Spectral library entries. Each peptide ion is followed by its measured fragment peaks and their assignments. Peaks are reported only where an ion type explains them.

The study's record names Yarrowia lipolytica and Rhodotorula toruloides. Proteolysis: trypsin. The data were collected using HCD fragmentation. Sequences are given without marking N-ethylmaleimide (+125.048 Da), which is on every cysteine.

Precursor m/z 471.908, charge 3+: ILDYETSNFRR
(120.080, 1) = imm. F,
(136.075, 2) = imm. Y,
(175.118, 3) = y1,
(199.179, 17) = a2,
(227.174, 5) = b2,
(251.102, 4) = DY-CO internal,
(279.096, 2) = DY internal,
(342.201, 1) = b3,
(390.708, 6) = y6 2+,
(455.229, 4) = y7 2+,
(527.758, 1) = y8-H2O 2+,
(536.762, 41) = y8 2+,
(585.270, 3) = y9-H2O 2+,
(585.761, 3) = y9-NH3 2+,
(594.275, 100) = y9 2+,
(641.813, 2) = y10-H2O 2+,
(642.307, 1) = y10-NH3 2+,
(650.817, 61) = y10 2+,
(662.336, 2) = y5-NH3,
(763.384, 4) = y6-NH3,
(892.424, 3) = y7-NH3
Est. probability: 0.99